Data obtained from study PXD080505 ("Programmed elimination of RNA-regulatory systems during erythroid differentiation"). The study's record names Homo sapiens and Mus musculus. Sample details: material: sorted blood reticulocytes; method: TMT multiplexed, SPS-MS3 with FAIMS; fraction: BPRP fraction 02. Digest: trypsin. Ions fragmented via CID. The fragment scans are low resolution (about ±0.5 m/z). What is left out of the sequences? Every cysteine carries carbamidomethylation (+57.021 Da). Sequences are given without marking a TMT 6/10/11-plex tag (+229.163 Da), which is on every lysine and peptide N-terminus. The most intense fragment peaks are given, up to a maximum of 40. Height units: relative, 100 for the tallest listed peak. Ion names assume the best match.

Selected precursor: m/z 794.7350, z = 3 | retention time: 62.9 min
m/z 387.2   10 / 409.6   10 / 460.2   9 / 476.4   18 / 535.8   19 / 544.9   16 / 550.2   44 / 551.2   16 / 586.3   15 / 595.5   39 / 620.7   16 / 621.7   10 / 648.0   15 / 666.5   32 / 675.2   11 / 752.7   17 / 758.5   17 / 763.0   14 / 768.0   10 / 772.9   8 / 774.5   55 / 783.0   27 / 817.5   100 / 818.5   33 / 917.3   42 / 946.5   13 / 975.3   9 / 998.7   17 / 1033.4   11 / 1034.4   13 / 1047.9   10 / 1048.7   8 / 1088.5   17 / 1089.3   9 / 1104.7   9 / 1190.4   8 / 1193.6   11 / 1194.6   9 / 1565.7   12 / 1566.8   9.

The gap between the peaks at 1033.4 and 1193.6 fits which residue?
Peak-to-peak difference 160.2; matches cysteine (C) with carbamidomethylation, residue mass 160.0.

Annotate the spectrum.
387.2: y3 +VLR
550.2: y4 +Y
817.5: y7 +PGI
946.5: y8 +E
1033.4: y9 +S
1193.6: y10 +C
648.0: y11^2 +T
476.4: b2 +M(ox)V
975.3: b7
1088.5: b8 +L
544.9: b8^2
595.5: b9^2 +T
675.2: b10^2 +C
917.3: b15^2
998.7: b16^2 +Y
1047.9: b17^2 +V
1104.7: b18^2 +L
586.3: b9-18^2
666.5: b10-18^2
409.6: y7^2 or b5^2
774.5: b12-18^2 or y14-18^2
1565.7: b12 or y14
551.2: y4+i
818.5: y7+i
1194.6: y10+i

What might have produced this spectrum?
M(ox)VPEDGTLTCSEPGIYVLR (confident, 99%)

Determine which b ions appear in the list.
b2, b7, b8, b9, b10, b15, b16, b17 and b18.

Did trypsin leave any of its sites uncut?
There are none.